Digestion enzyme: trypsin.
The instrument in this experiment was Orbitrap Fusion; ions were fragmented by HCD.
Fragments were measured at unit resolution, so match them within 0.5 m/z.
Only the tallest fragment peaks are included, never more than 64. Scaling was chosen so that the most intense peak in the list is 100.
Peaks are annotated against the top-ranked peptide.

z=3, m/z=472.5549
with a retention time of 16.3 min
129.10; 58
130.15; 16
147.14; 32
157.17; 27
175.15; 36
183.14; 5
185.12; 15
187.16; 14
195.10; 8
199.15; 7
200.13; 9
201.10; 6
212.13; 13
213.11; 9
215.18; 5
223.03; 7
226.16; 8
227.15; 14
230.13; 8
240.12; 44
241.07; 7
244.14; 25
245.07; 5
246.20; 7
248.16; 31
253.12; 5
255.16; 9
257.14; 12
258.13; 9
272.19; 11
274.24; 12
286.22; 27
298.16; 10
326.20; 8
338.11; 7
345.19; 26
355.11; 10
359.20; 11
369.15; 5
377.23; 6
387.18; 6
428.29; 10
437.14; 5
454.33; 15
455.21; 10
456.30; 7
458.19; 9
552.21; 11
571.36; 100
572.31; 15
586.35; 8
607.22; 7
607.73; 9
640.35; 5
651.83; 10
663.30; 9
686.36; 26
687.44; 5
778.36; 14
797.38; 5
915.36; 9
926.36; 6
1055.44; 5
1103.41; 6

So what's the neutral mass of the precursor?
The value is 1414.643 Da, the product of (m/z − 1.00728) and 3.

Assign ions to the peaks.
y1 147.14, y2 248.16, y5++ 253.12, y7 663.30, y8 778.36, y9 915.36, y9++ 458.19, y11 1103.41, y11++ 552.21, y13++ 651.83, b2 185.12, y1-H2O 129.10, y2-H2O 230.13, y3-H2O 359.20, y12-H2O++ 607.22, a2 or b3++ 157.17

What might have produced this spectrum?
* IAQGMHDASGAETK | 99%

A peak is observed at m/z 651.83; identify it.
Peak at m/z 651.83, assigned y13++: the last 13 residues (AQGMHDASGAETK), charge 2+.